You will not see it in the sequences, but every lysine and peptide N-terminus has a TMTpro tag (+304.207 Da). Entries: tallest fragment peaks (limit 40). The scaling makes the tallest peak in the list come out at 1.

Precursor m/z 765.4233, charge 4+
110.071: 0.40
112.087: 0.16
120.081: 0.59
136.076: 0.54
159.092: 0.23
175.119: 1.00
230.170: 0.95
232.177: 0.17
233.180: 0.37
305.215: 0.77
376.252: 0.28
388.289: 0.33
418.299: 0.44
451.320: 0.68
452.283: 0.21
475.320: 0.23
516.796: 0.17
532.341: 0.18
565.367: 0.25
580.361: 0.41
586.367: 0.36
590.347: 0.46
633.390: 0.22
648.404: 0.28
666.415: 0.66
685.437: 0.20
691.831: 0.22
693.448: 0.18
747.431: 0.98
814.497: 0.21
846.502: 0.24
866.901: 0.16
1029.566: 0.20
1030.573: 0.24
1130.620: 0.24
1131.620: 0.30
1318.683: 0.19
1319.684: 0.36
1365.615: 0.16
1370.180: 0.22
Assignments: 451.320 [y(1)], 580.361 [y(2)], 693.448 [y(3)], 376.252 [b(1)], 475.320 [b(2)], 590.347 [b(3)], 691.831 [b(10)++], 112.087 [imm(R-NH3)], 120.081 [imm(F)], 136.076 [imm(Y)], 305.215 [cleaved tag]
Putative peptide: AVDSSSMREDLFKQYIEK, fairly confident
Formula: C117[13C]21H223N27[15N]6O41S
Matched intensity: 31%
Bonds covered: 7 of 17
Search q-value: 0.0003
From protein: Transcription elongation regulator 1 (TCERG1, O14776)
Observed mass: 3057.664 Da
Order not fixed by the main ion series: S4-D10, L11-Y15

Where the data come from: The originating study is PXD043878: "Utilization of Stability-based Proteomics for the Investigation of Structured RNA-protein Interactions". The sample under study is from Homo sapiens. The protease used was trypsin. Fragmentation was carried out by HCD, with Orbitrap Exploris 480 as the instrument.